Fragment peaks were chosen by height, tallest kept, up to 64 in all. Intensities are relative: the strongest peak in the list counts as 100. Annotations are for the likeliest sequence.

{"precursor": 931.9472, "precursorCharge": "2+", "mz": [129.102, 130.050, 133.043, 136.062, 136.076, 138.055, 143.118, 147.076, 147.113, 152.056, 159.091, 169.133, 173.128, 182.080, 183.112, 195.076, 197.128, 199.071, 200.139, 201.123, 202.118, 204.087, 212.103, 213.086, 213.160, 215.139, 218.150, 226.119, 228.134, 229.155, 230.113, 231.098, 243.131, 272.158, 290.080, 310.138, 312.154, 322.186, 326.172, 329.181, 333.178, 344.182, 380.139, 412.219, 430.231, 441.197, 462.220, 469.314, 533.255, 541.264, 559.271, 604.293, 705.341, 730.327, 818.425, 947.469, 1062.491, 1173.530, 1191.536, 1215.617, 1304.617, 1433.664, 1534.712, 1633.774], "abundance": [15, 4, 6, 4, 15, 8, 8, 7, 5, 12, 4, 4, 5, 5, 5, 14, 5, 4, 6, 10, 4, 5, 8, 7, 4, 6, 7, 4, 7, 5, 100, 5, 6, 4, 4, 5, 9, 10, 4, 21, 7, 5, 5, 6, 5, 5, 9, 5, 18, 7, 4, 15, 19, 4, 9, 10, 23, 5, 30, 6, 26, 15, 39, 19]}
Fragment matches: 147.113 -> y1, 218.150 -> y2, 333.178 -> y3, 462.220 -> y4, 533.255 -> y5, 604.293 -> y6, 705.341 -> y7, 818.425 -> y8, 947.469 -> y9, 1062.491 -> y10, 1191.536 -> y11, 1304.617 -> y12, 1433.664 -> y13, 1534.712 -> y14, 1633.774 -> y15, 230.113 -> b2, 329.181 -> b3, 430.231 -> b4, 559.271 -> b5, 129.102 -> y1-H2O, 200.139 -> y2-H2O, 201.123 -> y2-NH3, 1173.530 -> y11-H2O, 212.103 -> b2-H2O, 213.086 -> b2-NH3, 312.154 -> b3-NH3, 412.219 -> b4-H2O, 541.264 -> b5-H2O, 202.118 -> a2, 197.128 -> int LT-H2O, 215.139 -> int LT, 228.134 -> int QV, 231.098 -> int TE, 326.172 -> int TEL-H2O, 344.182 -> int TEL
Best candidate: TQVTELEDELTAAEDAK, 99%
Modifications: none; Molecular formula: C77H127N19O34; Calculated mass: 1861.8793 Da; Share of listed intensity explained: 74%; Backbone bonds with an ion: 15 of 16; Source protein: Myosin-14 (Myh14, Q6URW6); Protein's organism: Mus musculus; Precursor neutral mass: 1861.880 Da; Order not fixed by the main ion series: T1-Q2

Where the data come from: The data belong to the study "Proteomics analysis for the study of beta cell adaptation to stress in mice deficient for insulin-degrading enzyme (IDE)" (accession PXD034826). Sample organism: Mus musculus. The sample was digested using trypsin. Source instrument: timsTOF. The software merged each recognised isotope cluster into one peak at charge 1.